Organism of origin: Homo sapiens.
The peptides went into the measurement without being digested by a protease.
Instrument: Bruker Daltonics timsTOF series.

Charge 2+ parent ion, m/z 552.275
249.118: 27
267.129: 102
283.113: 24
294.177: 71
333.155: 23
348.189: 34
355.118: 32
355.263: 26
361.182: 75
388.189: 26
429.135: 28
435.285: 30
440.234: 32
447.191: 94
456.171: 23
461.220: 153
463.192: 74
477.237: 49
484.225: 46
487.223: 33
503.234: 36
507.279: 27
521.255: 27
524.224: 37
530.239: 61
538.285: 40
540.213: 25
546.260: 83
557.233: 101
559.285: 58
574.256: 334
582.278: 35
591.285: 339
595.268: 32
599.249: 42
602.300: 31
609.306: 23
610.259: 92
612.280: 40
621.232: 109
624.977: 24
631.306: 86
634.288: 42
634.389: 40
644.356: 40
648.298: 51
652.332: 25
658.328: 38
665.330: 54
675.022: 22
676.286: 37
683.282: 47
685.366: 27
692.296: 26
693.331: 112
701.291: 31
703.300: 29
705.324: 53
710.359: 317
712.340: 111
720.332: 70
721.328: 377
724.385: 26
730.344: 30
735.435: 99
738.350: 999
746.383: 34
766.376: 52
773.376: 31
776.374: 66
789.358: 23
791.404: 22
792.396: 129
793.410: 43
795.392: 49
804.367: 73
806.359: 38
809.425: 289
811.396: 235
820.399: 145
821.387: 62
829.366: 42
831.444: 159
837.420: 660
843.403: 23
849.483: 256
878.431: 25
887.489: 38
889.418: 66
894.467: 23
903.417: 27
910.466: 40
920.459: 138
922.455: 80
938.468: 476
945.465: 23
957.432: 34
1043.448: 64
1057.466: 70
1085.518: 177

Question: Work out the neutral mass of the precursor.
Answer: 1102.535 Da, the result of (m/z minus 1.00728) times 2.

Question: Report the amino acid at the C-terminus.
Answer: Phenylalanine [F].

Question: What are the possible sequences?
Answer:
#1 KYNANFVTF [0.99]

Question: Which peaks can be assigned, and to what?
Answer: y2 267.129; b4 477.237; b5 591.285; b6 738.350; b7 837.420; b8 938.468; y2-H2O 249.118; y3-H2O 348.189; y5-H2O 609.306; y8-H2O 957.432; b3-H2O 388.189; b5-NH3 574.256; b6-H2O 720.332; b6-NH3 721.328; b7-NH3 820.399; b8-H2O 920.459; b8-NH3^2 461.220; a6 710.359; a7 809.425; a8 910.466; ANF internal 333.155; NFV internal 361.182; NANF internal 447.191; YNAN internal 463.192

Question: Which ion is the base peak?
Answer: The signal at m/z 738.350 corresponds to b6, namely the first 6 residues (KYNANF), charge 1+.

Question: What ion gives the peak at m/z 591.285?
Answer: m/z 591.285 = b5; the first 5 residues (KYNAN), charge 1+.